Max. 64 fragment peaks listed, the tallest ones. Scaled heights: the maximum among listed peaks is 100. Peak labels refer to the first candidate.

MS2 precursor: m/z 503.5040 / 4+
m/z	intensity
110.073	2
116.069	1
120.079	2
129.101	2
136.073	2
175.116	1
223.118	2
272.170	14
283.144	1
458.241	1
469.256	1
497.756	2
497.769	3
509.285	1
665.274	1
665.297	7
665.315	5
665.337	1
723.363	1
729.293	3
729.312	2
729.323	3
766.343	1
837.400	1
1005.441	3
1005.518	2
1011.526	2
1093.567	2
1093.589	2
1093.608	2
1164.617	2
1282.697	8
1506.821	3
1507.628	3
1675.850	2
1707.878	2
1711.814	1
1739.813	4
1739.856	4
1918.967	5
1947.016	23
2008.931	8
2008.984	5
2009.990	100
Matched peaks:
175.116	y1
272.170	y2
458.241	y4
1011.526	y9
1282.697	y12
1707.878	y15
729.293	b5
1739.813	b15
497.756	y9-NH3²⁺
1093.589	y10-NH3
1164.617	y11-NH3
665.297	b5-CH4SO
766.343	b6-CH4SO
1711.814	a15
120.079	imm F
136.073	imm Y
Putative peptide: M(ox)RYFDTAVSRPGRGEPR
Confidence: 0.90
PTMs: oxidation on M1
Matched intensity: 22%
Bonds covered: 6 of 16
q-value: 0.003
Protein: HLA class I histocompatibility antigen, C alpha chain (HLA-C, P10321)
Residues: 29-45
Organism: Homo sapiens
Precursor neutral mass: 2009.987 Da
Order not shown by the fragments: M1-R2, Y3-D5, T6-V8, S9-R13, G14-E15

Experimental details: Species: Homo sapiens. Sample conditions: run type: fraction series; strain: IHW09052; material: HLA-homozygous B lymphoblastoid cells; medium: RPMI with 15% fetal bovine serum and sodium pyruvate; extract: HLA-DQ-bound peptides (SPVL3 antibody affinity eluate); fraction: RP-HPLC fraction 18. Sample preparation did not include digestion with a protease. The experiment used TripleTOF 5600 as its mass spectrometer.